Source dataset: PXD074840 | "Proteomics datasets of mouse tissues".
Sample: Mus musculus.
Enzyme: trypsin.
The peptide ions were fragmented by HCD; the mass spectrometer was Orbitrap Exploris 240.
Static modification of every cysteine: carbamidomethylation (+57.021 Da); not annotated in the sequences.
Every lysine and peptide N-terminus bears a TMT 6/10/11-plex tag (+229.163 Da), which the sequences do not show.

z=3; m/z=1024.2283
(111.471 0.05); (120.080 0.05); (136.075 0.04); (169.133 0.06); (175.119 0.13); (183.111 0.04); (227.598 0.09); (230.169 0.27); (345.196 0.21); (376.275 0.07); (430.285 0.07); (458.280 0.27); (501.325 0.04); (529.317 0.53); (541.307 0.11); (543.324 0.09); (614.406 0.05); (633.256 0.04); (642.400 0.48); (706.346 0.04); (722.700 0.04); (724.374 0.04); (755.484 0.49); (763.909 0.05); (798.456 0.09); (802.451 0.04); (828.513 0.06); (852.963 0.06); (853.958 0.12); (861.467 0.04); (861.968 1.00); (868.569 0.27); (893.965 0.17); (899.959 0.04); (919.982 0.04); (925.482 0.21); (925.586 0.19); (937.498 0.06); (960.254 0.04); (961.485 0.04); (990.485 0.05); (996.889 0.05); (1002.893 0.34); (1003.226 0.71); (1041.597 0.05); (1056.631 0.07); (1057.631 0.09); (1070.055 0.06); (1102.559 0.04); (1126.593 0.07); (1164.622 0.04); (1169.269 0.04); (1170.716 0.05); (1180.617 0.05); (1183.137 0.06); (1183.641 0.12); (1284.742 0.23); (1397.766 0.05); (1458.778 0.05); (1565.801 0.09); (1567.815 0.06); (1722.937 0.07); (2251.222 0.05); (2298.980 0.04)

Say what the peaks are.
175.119 y1, 543.324 y5, 893.965 y14^2, 345.196 b1, 458.280 b2, 529.317 b3, 642.400 b4, 755.484 b5, 868.569 b6, 925.586 b7, 1056.631 b8, 1284.742 b10, 1041.597 b15^2, 925.482 y9-CH4SO, 1397.766 y11-CH4SO, 1722.937 y14-CH4SO, 861.968 y14-CH4SO^2, 430.285 a2, 501.325 a3, 614.406 a4, 1002.893 prec-CH4SO^3, 798.456 PVEKD internal, 230.169 cleaved tag, 1003.226 prec-CH4SO^3+i, 1057.631 b8+i

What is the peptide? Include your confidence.
1. DLAILLGMLDPVEKDANNM(+15.99)PVTAR (0.99)

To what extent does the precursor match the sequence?
The deviation from the calculated m/z of 1024.2276 is +0.7 ppm.